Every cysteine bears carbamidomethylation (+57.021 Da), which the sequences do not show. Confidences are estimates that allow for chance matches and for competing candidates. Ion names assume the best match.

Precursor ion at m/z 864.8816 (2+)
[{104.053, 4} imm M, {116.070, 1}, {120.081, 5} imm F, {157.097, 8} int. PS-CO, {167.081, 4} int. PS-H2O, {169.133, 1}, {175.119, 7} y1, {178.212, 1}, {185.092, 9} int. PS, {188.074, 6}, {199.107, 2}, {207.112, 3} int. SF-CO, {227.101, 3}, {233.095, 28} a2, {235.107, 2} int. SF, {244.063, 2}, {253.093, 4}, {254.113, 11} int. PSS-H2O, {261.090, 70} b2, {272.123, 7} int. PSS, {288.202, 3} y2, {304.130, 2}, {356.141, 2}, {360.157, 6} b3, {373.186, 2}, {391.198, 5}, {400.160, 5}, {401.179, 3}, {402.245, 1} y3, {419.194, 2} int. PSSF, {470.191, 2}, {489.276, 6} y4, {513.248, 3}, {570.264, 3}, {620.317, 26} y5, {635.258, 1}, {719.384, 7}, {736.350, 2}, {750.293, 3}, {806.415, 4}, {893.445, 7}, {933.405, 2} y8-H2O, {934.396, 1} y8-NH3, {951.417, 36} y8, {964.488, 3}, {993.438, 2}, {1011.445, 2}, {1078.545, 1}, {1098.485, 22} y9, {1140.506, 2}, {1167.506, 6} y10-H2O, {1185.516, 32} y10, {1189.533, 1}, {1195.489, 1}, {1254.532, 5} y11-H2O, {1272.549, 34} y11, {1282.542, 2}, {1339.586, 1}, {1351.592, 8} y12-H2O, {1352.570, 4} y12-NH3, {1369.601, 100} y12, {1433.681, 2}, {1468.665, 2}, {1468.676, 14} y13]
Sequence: MEVPSSFSEDMSNIR
Assignment confidence: very strong
Also possible: none
PTMs: none
Chemical formula: C71H113N19O27S2
Intensity explained: 84%
Cleavages seen: 11 of 14
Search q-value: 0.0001
Stretches of unproven order: M1-E2, S8-D10
Likely also present: DHFLGPQESFPEENASSPFTQAR (3+), giving b2 253.093, b3 400.160, b4 513.248, b5 570.264, y6 719.384, y7 806.415, y8 893.445, y9 964.488, b9 1011.445

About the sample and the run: Digest: trypsin. The instrument was Orbitrap Fusion Lumos.